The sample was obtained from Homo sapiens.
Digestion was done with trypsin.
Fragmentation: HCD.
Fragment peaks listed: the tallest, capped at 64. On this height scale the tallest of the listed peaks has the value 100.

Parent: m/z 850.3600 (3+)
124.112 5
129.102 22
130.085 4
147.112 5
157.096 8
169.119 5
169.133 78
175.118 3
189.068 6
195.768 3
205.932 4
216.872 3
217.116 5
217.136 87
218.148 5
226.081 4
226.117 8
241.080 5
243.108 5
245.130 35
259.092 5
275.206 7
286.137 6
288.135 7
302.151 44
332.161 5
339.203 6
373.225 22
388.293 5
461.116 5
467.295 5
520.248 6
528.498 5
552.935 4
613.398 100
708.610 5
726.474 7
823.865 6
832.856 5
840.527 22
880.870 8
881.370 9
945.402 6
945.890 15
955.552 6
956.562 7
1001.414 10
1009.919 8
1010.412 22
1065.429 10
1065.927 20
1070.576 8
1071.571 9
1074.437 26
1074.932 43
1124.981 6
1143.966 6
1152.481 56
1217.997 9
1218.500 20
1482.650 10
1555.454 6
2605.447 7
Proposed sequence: IMGVEEEDDDDDDDDNLPQLKK at M+1 (moderate); else IMGVEEEDDDDDDDDN(deam)LPQLKK (very low)
Source protein: Ankyrin repeat domain-containing protein 40 (ANKRD40, Q6AI12)
Residues: 92-113
Ions assigned (first sequence): y1-H2O+ 129.102, y1-NH3+ 130.085, y1+ 147.112, GV internal 157.096, MG internal 189.068, a2+ 217.136, PQ internal 226.117, EE-H2O internal 241.080, b2+ 245.130, EE internal 259.092, y2+ 275.206, GVE internal 286.137, MGV internal 288.135, b3+ 302.151, LPQ internal 339.203, y3+ 388.293, DDDD internal 461.116, PQLK internal 467.295, y5+ 613.398, y6+ 726.474, y7+ 840.527, y15++ 880.870, y15++ iso1 881.370, y16++ 945.402, y8+ 955.552, y8+ iso1 956.562, y17-NH3++ 1001.414, y17++ 1009.919, y17++ iso1 1010.412, y18-H2O++ 1065.429, y18-NH3++ 1065.927, y9+ 1070.576, y9+ iso1 1071.571, y18++ 1074.437, y18++ iso1 1074.932, y20-NH3++ 1143.966, y20++ 1152.481, y21++ 1217.997, y21++ iso1 1218.500